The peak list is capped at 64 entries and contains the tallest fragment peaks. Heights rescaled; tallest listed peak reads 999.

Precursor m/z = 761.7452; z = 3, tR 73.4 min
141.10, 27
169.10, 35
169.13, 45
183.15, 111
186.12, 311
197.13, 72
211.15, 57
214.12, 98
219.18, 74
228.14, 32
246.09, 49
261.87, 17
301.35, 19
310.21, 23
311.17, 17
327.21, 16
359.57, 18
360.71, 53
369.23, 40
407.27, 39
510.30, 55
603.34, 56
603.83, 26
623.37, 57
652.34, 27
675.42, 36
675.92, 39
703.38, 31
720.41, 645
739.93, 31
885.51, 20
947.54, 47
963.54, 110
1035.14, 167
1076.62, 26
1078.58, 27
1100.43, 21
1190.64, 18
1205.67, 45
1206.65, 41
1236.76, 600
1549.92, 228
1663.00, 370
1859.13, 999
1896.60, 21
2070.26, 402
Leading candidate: AK(+27.99)VFKDVFLEMNIPYSVVR, 0.25 / (+27.99)-AKVFKDVFLEMNIPYSVVR, 0.10
The peaks do not settle the modification site.
Neutral mass: 2282.214 Da
Fragment ions, assuming the first:
- y6, 720.41
- b8, 963.54
- b10++, 603.34
- y6++, 360.71
- y8, 947.54
- b10, 1205.67
- b2, 228.14
- y6-NH3, 703.38
- y11-NH3++, 652.34
- y9, 1078.58
- b9, 1076.62
- b3, 327.21

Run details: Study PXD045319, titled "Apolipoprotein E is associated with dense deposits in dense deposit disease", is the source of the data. Organism(s): Homo sapiens. Sample conditions: material: laser-microdissected glomeruli (FFPE kidney biopsy); clinical group: dense deposit disease. For digestion, trypsin was used.